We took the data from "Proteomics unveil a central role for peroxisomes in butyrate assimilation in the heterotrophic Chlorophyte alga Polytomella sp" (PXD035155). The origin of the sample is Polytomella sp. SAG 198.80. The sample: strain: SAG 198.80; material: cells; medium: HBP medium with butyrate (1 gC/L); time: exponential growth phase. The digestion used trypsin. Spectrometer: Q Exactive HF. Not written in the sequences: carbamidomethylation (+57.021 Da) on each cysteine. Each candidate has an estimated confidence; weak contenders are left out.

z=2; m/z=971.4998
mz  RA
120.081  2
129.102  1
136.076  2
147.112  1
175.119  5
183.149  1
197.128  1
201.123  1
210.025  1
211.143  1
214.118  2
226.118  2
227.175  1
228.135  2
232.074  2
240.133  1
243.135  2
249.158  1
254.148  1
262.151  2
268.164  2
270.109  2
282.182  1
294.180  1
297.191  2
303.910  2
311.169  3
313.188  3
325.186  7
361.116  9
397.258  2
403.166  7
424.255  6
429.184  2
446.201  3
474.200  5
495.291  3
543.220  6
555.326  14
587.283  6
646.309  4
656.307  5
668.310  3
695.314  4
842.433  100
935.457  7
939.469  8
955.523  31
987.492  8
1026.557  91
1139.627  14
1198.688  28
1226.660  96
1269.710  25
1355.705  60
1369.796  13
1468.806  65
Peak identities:
  175.119 y1 +R
  646.309 y5
  842.433 y7 +PV
  955.523 y8 +I
  1026.557 y9 +A
  1139.627 y10 +I
  1226.660 y11 +S
  1355.705 y12 +E
  1468.806 y13 +L
  232.074 b2 +AC
  361.116 b3 +E
  474.200 b4 +I
  587.283 b5 +L
  987.492 b9
  183.149 internal-IP-CO
  197.128 internal-PV
  201.123 internal-SI
  211.143 internal-IP
  214.118 internal-VN
  227.175 internal-IL
  228.135 internal-NL
  243.135 internal-EI
  282.182 internal-AIP
  311.169 internal-PVN
  403.166 internal-CEI
  424.255 internal-IPVN
Best match: ACEILESIAIPVNLEDR [99%]
Modifications: only the fixed ones
Calculated mass: 1940.9877 Da
Observed mass: 1940.985 Da
Residues whose order the peaks leave open: A1-C2, P11-V12, N13-D16